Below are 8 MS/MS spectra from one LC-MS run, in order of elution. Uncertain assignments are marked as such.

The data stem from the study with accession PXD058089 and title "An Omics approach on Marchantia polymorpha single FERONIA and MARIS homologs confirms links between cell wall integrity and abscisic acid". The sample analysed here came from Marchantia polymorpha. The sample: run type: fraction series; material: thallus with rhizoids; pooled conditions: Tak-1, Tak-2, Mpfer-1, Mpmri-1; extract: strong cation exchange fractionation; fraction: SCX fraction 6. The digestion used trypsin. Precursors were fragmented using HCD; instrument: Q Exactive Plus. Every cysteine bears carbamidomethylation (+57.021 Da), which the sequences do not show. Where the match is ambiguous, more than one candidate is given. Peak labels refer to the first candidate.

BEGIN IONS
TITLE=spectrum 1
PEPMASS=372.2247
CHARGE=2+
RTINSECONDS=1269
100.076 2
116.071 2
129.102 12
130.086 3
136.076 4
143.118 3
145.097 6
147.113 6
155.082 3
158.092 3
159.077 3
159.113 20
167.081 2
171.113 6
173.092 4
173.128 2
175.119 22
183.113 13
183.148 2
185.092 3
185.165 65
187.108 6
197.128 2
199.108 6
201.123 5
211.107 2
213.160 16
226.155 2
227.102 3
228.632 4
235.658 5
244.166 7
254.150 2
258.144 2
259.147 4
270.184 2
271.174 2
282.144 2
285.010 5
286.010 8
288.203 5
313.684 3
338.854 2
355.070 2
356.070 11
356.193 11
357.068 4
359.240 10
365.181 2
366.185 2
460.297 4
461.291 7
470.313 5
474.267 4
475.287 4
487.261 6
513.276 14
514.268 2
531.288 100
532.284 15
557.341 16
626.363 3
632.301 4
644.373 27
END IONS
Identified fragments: y1 (175.119) | y4 (474.267) | y5 (531.288) | y6 (644.373) | b2 (213.160) | b3 (270.184) | y1-17 (158.092) | y3-17 (356.193) | y4-18^2+ (228.632) | y5-18 (513.276) | y5-17 (514.268) | y6-18 (626.363) | y6-18^2+ (313.684) | a2 (185.165) | internal LG-28 (143.118) | internal GT (159.077) | internal LG (171.113) | internal TP (199.108)
Peptide call: VLGTPTR - low

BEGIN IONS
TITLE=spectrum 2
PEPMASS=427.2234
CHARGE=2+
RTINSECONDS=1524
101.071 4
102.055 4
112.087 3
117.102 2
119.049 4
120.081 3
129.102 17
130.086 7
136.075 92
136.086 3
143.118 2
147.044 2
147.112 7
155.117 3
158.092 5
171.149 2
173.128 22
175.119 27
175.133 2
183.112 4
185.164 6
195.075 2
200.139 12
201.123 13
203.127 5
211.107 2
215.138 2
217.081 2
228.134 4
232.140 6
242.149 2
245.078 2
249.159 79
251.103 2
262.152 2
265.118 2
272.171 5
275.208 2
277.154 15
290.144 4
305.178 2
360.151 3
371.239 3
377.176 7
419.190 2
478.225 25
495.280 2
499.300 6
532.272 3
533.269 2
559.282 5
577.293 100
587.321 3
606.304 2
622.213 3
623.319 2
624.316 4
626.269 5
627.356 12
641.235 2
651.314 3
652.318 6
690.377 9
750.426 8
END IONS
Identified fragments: y1 (175.119) | y2 (290.144) | y3 (377.176) | y4 (478.225) | y5 (577.293) | y6 (690.377) | b2 (277.154) | y1-17 (158.092) | y3-17 (360.151) | y5-18 (559.282) | a2 (249.159) | internal VT-28 (173.128) | internal VT-18 (183.112) | internal VT (201.123) | immonium R-17 (112.087) | immonium Y (136.075)
Peptide call: YIVTSDR - high
Molecular formula: C37H60N10O13 | Calculated monoisotopic mass: 852.4341 Da | Precursor mass error: -2.2 ppm

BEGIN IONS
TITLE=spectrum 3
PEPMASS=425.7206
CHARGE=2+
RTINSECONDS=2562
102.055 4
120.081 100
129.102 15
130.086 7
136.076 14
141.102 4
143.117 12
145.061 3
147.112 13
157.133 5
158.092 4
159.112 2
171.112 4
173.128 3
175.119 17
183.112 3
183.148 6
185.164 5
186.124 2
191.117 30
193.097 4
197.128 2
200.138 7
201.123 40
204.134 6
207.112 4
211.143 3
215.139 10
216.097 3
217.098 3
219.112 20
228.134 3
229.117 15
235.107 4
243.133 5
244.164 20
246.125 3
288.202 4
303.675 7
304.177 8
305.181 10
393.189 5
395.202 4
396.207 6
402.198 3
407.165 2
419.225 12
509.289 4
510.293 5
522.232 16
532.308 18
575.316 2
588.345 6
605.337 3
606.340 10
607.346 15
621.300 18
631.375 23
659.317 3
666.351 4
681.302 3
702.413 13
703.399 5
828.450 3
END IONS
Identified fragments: no ion series assigned
Peptide call: no reliable match

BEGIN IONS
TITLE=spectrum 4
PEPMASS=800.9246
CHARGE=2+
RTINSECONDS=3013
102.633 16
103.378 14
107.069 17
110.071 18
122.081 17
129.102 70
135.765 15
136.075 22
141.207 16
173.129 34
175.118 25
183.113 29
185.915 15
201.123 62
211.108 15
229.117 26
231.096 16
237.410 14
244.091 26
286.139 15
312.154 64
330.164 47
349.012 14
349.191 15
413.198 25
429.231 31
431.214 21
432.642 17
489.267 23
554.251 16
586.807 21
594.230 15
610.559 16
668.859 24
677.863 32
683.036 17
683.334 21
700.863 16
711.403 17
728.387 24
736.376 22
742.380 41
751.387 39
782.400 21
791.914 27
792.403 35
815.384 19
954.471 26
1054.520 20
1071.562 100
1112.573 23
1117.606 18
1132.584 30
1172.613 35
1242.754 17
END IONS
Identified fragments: y4 (489.267) | y9 (1071.562) | y10 (1172.613) | y10^2+ (586.807) | y12^2+ (700.863) | y13^2+ (751.387) | b2 (201.123) | b3 (330.164) | b4 (429.231) | b10 (1112.573) | b12^2+ (677.863) | b13^2+ (742.380) | y2-18 (229.117) | b2-18 (183.113) | b3-18 (312.154) | b12-18^2+ (668.859) | a2 (173.129) | p-18^2+ (791.914) | p-17^2+ (792.403) | internal TE (231.096) | internal NE (244.091) | internal TEVT (431.214) | internal PKDELK (711.403)
Peptide call: VTEVTPKDELKNEV - high
Molecular formula: C69H117N17O26 | Calculated monoisotopic mass: 1599.8356 Da | Precursor mass error: -0.6 ppm | Species: Marchantia polymorpha

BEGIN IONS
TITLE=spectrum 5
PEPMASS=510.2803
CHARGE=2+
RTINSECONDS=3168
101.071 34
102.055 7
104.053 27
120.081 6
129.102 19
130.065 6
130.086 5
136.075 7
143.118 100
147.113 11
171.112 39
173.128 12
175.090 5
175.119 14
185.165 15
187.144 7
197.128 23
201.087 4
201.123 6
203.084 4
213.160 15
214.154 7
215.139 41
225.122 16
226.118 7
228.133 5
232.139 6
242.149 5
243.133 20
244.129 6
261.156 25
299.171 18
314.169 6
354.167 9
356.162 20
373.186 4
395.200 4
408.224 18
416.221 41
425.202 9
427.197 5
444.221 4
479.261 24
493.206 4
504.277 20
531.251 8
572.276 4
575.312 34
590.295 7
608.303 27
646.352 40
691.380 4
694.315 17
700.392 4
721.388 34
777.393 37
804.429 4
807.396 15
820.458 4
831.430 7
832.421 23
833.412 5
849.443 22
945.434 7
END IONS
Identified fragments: y1 (147.113) | y2 (261.156) | y3 (408.224) | y4 (479.261) | y5 (608.303) | y6 (721.388) | y7 (849.443) | b2 (171.112) | b3 (299.171) | y1-18 (129.102) | y1-17 (130.086) | y2-17 (244.129) | y5-18 (590.295) | y7-18 (831.430) | y7-17 (832.421) | y7-18^2+ (416.221) | a2 (143.118) | internal EA (201.087) | internal QL-28 (214.154) | internal VQ (228.133) | internal QL (242.149) | internal LEA (314.169) | immonium Q (101.071) | immonium E (102.055) | immonium F (120.081)
Peptide call: AVQLEAFNK - high
Molecular formula: C46H74N12O14 | Calculated monoisotopic mass: 1018.5447 Da | Precursor mass error: +1.3 ppm | Species: Marchantia polymorpha
Another precursor seems to contribute: ELMAASLER (2+, m/z 510.26): y1 (175.119) | b2 (243.133) | y4 (504.277) | y5 (575.312) | y6 (646.352) | y7 (777.393)

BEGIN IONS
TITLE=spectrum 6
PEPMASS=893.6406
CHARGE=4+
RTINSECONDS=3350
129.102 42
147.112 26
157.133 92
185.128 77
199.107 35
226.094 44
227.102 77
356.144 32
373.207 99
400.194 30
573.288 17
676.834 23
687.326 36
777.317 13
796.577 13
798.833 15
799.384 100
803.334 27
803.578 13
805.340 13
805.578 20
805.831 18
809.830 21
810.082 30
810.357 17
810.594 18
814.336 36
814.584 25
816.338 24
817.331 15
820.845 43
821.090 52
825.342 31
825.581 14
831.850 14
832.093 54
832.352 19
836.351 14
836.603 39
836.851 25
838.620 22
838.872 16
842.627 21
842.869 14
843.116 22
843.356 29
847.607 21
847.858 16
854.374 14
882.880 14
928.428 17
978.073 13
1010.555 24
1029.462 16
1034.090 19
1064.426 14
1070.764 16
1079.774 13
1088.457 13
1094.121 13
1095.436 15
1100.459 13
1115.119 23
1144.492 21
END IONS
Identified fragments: no ion series assigned
Peptide call: unidentified

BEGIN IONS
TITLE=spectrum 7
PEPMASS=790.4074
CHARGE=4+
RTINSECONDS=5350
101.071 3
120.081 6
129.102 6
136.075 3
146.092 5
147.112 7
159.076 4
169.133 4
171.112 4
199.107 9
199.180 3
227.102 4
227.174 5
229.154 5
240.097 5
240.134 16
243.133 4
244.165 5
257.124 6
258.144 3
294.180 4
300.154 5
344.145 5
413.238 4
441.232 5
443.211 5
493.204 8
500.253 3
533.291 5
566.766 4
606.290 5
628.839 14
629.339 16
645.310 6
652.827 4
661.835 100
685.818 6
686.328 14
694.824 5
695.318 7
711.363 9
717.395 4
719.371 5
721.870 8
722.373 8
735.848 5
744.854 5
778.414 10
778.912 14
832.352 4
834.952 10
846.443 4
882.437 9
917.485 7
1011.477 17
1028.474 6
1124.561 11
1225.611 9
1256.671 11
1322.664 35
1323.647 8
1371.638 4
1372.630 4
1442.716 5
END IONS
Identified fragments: no ion series assigned
Peptide call: none found

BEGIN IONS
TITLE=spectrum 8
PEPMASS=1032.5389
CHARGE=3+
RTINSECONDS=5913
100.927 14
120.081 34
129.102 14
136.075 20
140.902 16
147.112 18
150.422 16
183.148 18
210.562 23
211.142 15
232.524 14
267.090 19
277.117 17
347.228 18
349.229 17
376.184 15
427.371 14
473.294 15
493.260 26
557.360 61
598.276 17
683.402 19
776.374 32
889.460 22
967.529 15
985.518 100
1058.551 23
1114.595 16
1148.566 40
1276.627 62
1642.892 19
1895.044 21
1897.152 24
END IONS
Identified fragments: no ion series assigned
Peptide call: no peptide assigned